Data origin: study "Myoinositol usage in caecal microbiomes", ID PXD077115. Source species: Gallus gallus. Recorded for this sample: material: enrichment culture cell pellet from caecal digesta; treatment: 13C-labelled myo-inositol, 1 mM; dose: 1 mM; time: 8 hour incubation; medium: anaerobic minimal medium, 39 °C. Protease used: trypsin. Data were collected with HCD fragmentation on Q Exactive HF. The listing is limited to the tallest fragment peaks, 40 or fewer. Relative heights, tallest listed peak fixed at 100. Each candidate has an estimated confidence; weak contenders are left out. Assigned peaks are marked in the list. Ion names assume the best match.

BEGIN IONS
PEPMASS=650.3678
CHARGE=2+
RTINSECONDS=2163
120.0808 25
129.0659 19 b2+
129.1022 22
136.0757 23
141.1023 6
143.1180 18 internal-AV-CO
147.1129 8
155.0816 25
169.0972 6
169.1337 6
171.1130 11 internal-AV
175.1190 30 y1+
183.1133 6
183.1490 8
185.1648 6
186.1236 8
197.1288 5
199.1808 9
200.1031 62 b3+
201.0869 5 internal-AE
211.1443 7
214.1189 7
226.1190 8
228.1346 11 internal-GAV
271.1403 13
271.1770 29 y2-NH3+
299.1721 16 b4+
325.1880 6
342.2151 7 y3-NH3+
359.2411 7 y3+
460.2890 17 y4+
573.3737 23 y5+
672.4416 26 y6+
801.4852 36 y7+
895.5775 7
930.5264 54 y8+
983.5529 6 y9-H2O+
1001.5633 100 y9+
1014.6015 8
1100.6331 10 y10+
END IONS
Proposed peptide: AGAVAEEVLTAIR (high, 99%)
Mods: none | Monoisotopic mass: 1298.7194 Da | Precursor mass error: +1.3 ppm | Precursor neutral mass: 1298.721 Da